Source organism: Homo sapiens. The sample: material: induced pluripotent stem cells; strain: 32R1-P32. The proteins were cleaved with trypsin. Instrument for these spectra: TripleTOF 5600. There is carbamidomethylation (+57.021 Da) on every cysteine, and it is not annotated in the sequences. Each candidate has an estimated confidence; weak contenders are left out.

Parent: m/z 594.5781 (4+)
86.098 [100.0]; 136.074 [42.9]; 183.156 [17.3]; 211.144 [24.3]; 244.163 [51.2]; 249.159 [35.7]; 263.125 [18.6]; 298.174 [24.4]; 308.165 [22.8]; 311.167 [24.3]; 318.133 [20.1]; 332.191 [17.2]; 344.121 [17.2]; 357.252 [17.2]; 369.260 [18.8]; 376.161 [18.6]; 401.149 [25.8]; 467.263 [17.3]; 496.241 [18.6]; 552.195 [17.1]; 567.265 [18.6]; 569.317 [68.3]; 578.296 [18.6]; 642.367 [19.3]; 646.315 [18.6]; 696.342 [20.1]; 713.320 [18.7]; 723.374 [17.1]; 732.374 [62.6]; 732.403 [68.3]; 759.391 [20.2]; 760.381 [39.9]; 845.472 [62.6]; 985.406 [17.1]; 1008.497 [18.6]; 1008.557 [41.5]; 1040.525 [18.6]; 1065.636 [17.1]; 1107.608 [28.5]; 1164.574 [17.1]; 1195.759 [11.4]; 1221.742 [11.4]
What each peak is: 244.163 [y2], 357.252 [y3], 732.403 [y6], 845.472 [y7], 1008.557 [y8], 1107.608 [y9], 1040.525 [b10-H2O], 86.098 [Imm-L/I], 136.074 [Imm-Y]
Interpretation: IMDATNILVSPLVYLYPDIPK
Estimated confidence: high
Not ruled out: none close
Mods: none | Molecular formula: C112H179N23O31S | Monoisotopic mass: 2374.2858 Da | Intensity explained: 36% | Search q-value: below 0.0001 | Source protein: Signal transducer and activator of transcription 3 (STAT3, P40763) | Protein positions: 659-679 | Species: Homo sapiens | Neutral mass: 2374.283 Da